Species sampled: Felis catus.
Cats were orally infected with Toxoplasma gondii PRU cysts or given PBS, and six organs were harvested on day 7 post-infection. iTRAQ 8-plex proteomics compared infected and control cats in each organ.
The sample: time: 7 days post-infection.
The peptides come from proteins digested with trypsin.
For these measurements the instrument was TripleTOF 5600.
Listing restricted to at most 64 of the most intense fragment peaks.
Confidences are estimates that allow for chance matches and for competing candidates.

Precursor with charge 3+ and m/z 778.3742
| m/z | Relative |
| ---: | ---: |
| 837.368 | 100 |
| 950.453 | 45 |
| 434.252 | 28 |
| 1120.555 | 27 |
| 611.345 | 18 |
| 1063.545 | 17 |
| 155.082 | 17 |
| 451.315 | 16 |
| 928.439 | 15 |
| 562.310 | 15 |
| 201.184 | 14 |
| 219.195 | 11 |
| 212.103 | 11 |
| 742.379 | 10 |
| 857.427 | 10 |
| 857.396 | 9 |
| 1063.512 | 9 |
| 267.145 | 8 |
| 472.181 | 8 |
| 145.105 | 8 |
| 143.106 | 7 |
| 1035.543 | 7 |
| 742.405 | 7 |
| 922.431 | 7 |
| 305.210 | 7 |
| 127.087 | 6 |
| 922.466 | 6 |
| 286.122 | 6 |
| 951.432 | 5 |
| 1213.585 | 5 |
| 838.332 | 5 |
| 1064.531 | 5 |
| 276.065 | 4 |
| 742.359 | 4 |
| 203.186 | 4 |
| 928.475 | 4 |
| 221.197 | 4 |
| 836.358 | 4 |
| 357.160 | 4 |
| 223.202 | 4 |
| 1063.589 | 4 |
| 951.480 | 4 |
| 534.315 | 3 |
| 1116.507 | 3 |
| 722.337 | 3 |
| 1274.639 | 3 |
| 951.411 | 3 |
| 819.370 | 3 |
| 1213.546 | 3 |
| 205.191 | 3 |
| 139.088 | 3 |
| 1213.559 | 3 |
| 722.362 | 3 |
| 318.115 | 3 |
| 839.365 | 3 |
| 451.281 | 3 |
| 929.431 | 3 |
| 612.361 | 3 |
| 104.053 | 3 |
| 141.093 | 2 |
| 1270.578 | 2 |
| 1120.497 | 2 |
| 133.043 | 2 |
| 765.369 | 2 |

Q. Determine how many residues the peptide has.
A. Peptide length = 15 residues.

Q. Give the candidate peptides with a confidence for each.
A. [iTRAQ8plex]-EQC[Carbamidomethyl]DLLGPGMADMC[Carbamidomethyl]K[iTRAQ8plex]
ID confidence: 0.99

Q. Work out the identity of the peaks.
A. imm M at 104.053, internal GP-CO at 127.087, imm C(cam) at 133.043, internal GP at 155.082, internal GPG at 212.103, internal C[Carbamidomethyl]D at 276.065, internal PGM at 286.122, intact tag at 305.210, b1+ at 434.252, y1+ at 451.315, internal PGMAD at 472.181, a2+ at 534.315, b2+ at 562.310, y2+ at 611.345, b3+ at 722.337, y3+ at 742.379, b4+ at 837.368, y5+ at 928.439, b5+ at 950.453, a6+ at 1035.543, b6+ at 1063.545, y7+ at 1116.507, b7+ at 1120.555, y8+ at 1213.559, y9+ at 1270.578, b9+ at 1274.639

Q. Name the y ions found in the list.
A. y1, y2, y3, y5, y7, y8 and y9.